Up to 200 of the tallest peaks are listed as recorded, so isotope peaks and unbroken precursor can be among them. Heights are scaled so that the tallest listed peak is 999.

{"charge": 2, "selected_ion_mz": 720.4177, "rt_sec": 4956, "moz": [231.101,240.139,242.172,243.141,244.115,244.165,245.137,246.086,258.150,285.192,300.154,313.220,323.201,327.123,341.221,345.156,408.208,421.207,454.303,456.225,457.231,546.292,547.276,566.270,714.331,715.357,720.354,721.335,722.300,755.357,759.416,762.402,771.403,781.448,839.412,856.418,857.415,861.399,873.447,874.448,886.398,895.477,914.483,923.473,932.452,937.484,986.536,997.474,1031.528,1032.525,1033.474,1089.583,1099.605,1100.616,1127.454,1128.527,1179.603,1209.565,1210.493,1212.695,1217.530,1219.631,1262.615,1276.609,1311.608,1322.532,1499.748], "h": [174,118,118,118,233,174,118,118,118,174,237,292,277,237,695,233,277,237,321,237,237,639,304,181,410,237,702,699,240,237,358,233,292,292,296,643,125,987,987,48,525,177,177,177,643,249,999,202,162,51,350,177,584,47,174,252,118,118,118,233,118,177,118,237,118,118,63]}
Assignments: 546.292 (y5) | 759.416 (y7 +NV) | 873.447 (y8 +N) | 986.536 (y9 +I) | 1099.605 (y10 +L) | 1212.695 (y11 +I) | 341.221 (b3 +LNI) | 454.303 (b4 +L) | 856.418 (y8-NH3) | 323.201 (b3-H2O) | 313.220 (a3) | 857.415 (y8-NH3 M+1) | 874.448 (y8 M+1) | 1100.616 (y10 M+1)
Best candidate: LNILINNVGTNVR [99%]
Precursor mass error: -3.3 ppm | Matched intensity: 33% | Bond coverage: 6 of 12 | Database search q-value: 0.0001 | Protein match: Tropinone reductase homolog At5g06060 (At5g06060, Q9LHT0) | Residues: 90-102 | Protein's organism: Arabidopsis thaliana | Observed mass: 1438.821 Da

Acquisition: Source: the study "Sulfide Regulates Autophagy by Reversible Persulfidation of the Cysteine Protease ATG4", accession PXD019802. Species of origin: Arabidopsis thaliana. The study asks whether hydrogen sulfide controls autophagy in Arabidopsis through persulfidation of the cysteine protease ATG4. For proteomics, leaves of soil-grown wild-type plants sprayed with water or abscisic acid (ABA) for 0, 3 and 6 h were enriched for persulfidated proteins. Three biological replicates were analysed by DDA and SWATH-MS. The proteins were cleaved with trypsin. MS used: TripleTOF 5600.